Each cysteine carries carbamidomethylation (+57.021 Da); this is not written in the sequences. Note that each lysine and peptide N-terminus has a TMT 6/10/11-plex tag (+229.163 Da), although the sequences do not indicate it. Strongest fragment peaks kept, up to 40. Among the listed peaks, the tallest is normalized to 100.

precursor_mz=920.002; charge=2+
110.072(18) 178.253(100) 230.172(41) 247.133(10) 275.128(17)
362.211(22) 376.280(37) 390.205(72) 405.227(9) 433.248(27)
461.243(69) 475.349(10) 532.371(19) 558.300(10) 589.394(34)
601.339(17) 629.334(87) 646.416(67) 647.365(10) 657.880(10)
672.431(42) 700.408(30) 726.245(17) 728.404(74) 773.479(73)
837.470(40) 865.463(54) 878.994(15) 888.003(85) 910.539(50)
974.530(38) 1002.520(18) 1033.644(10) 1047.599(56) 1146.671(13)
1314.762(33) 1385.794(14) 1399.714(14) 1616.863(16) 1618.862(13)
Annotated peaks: 376.280: y1, 475.349: y2, 532.371: y3, 589.394: y4, 390.205: b1, 461.243: b2, 558.300: b3, 629.334: b4, 728.404: b5, 865.463: b6, 1002.520: b7, 672.431: y5-64, 773.479: y6-64, 910.539: y7-64, 1047.599: y8-64, 1146.671: y9-64, 1314.762: y11-64, 1385.794: y12-64, 362.211: a1, 433.248: a2, 601.339: a4, 700.408: a5, 837.470: a6, 974.530: a7, 888.003: prec-64^2+, 247.133: internal HH-28, 275.128: internal HH, 405.227: internal PAVH, 110.072: imm. H, 230.172: intact tag
Sequences that fit:
1. CAPAVHHTM(+15.99)GGVK	almost certain, 99%
PTMs: oxidation on M9; Theoretical neutral mass: 1837.9697 Da; Protein match: Urocanate reductase (Dhaf_4309, B8FUP4); Position in protein: 415-427; Termini: one end was not made by the enzyme

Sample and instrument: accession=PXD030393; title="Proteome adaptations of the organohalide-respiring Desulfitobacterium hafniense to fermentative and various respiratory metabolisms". Sample source (organism): Desulfitobacterium hafniense DCB-2. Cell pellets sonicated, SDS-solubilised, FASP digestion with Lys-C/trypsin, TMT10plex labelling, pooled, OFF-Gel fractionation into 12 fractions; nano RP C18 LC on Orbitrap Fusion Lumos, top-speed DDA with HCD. The sample: strain: DCB-2; material: cells; extract: OFF-Gel peptide fraction; fraction: 12. Digestion protease: trypsin. How were the spectra acquired? On Orbitrap Fusion Lumos, using HCD.